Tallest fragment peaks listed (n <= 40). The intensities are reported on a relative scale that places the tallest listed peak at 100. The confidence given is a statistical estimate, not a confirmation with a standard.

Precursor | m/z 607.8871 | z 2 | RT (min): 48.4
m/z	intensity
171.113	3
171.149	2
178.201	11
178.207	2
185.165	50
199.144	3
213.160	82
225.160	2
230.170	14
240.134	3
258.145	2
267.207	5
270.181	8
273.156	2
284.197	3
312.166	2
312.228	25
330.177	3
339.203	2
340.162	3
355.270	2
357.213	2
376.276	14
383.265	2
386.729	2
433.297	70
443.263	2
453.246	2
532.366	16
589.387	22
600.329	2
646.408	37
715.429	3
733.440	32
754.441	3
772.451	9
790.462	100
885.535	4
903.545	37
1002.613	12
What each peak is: 376.276 y1+; 433.297 y2+; 532.366 y3+; 589.387 y4+; 646.408 y5+; 733.440 y6+; 790.462 y7+; 903.545 y8+; 1002.613 y9+; 213.160 b2+; 312.228 b3+; 715.429 y6-H2O+; 772.451 y7-H2O+; 386.729 y7-H2O++; 885.535 y8-H2O+; 185.165 a2+; 171.113 internal LG; 171.149 internal VV-CO; 199.144 internal VV; 240.134 internal LGS-H2O; 258.145 internal LGS; 270.181 internal VLG; 357.213 internal VLGS; 230.170 intact tag
Rank 1: LVVLGSGGVGK(tmt)
Probability correct: 0.65
Also possible: LVVIGSGGVGK(tmt) (prob. 0.35)
Precursor neutral mass: 1213.760 Da

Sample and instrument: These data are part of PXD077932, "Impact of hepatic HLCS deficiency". The sample was taken from Mus musculus. Sample details: run type: fraction series; material: liver; genotype: Hlcs floxed; time: 24 h fasted; tmt mix: eGFP-injected control and iCre-injected Hlcs liver knockout; fraction: 7. Proteolysis was carried out with trypsin. For these measurements the instrument was Orbitrap Fusion Lumos and fragmentation was done by HCD.